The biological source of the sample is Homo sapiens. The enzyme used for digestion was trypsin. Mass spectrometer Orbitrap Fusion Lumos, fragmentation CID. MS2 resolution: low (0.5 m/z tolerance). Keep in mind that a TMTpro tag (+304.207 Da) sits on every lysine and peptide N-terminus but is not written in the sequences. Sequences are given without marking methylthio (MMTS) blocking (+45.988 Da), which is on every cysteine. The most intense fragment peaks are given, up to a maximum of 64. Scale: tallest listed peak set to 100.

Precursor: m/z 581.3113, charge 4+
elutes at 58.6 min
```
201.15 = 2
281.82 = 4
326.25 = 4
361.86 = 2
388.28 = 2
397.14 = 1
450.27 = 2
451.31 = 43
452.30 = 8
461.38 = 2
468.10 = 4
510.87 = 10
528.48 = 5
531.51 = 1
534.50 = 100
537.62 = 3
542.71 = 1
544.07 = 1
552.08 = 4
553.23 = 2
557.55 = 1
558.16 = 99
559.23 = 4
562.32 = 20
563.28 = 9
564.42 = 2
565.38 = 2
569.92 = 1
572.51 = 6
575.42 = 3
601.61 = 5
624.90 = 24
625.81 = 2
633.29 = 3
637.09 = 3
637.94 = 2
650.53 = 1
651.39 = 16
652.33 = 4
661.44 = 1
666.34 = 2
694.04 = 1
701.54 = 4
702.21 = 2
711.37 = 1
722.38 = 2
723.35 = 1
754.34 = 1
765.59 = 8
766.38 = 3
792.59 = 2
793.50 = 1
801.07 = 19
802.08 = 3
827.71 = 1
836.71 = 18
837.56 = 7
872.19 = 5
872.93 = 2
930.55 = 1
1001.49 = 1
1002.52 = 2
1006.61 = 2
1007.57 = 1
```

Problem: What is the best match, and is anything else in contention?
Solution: HLCQQLQAEQAAAEK
P(correct): 0.99

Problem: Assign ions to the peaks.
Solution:
- 326.25: y3^2
- 361.86: y4^2
- 451.31: y1
- 452.30: y1 isotope
- 562.32: y2-H2O
- 563.28: y2-H2O isotope
- 601.61: b7^2
- 633.29: y3-H2O
- 637.09: b8^2
- 651.39: y3
- 652.33: y3 isotope
- 701.54: b9^2
- 722.38: y4
- 723.35: y4 isotope
- 765.59: b10^2
- 801.07: b11^2 or y12-H2O^2
- 836.71: b12^2
- 872.19: b13^2

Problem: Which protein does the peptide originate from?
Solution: Nuclear mitotic apparatus protein 1 (NUMA1, Q14980), residues 1365 to 1379.